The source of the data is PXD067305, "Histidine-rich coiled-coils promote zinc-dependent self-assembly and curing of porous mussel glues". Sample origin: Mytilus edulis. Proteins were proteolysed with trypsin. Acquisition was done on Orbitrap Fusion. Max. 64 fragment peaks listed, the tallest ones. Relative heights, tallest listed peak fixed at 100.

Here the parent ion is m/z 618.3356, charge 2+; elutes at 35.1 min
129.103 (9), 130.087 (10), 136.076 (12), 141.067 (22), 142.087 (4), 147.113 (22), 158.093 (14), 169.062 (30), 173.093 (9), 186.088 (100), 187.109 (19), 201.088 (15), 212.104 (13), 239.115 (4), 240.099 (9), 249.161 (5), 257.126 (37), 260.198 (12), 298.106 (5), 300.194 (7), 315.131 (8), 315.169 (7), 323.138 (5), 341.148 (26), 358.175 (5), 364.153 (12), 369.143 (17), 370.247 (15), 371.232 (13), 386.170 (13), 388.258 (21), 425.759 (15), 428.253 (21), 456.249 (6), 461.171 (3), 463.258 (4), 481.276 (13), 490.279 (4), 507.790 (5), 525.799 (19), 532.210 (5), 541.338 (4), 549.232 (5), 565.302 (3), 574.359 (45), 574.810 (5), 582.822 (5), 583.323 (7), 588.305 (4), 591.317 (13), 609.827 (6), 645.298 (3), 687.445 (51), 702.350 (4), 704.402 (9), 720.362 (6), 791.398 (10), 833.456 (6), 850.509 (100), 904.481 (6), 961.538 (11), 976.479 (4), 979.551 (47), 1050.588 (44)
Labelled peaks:
129.10: y1-H2O
130.09: y1-NH3
136.08: Imm-Y
147.11: y1
158.09: a2
169.06: b2-NH3
173.09: int(AE-CO)
186.09: b2
201.09: int(AE)
239.12: b3-H2O
240.10: b3-NH3
257.13: b3
260.20: y2
300.19: int(LK(cm))
315.13: int(NAE)
315.17: int(K(cm)Q)
358.18: a4
364.15: int(AEY)
369.14: b4-NH3
370.25: y3-H2O
371.23: y3-NH3
386.17: b4
388.26: y3
425.76: y6++
428.25: int(LK(cm)Q)
463.26: int(YLK(cm))
481.28: y7-H2O++
490.28: y7++
525.80: y8++
532.21: b5-NH3
541.34: int(LK(cm)QI)
549.23: b5
574.36: y4
582.82: y9++
583.32: y9++ M+1
591.32: int(YLK(cm)Q)
609.83: precursor-NH3++
645.30: b6-NH3
687.45: y5
850.51: y6
961.54: y7-H2O
976.48: b8
979.55: y7
1050.59: y8
Putative IDs: {"ANAEYLK(cm)QIK": "75%", "other": "25%"}